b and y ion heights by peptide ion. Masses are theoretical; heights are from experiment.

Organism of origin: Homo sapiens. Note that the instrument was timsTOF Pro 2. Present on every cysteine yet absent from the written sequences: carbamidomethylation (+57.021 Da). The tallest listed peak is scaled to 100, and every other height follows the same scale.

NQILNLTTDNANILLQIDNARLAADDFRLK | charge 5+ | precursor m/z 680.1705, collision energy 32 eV
243.109 41 b2
339.700 63 y5^2
356.193 87 b3
432.732 57 y7^2
469.277 75 b4
563.366 22 y4
583.320 51 b5
602.844 67 y10^2
638.362 27 y11^2
678.393 58 y5
695.383 51 y12^2
696.404 62 b6
752.897 45 y13^2
793.420 17 y6
797.452 44 b7
809.439 100 y14^2
864.457 37 y7
873.468 65 y15^2
898.499 46 b8
930.010 67 y16^2
986.552 48 y17^2
1013.526 33 b9
1043.094 44 y18^2
1100.116 48 y19^2
1127.569 14 b10
1135.634 53 y20^2
1198.606 22 b11
1204.680 14 y10
1312.649 20 b12
1351.217 46 y24^2

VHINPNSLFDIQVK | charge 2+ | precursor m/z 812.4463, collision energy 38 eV
237.135 28 b2
350.219 49 b3
374.240 53 y3
464.262 100 b4
487.324 50 y4
602.351 77 y5
749.419 70 y6
762.389 48 b7
862.503 24 y7
875.473 34 b8
949.535 26 y8
1022.542 44 b9
1063.578 23 y9
1137.569 32 b10
1160.631 90 y10
1250.653 22 b11
1274.674 27 y11
1378.711 51 b12
1387.758 50 y12
1477.780 22 b13

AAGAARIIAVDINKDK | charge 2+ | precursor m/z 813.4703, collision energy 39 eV
262.140 100 y2
617.362 46 y5
724.446 71 b8
795.484 89 b9
894.552 32 b10
902.494 58 y8
1009.579 68 b11
1122.663 69 b12
1236.706 15 b13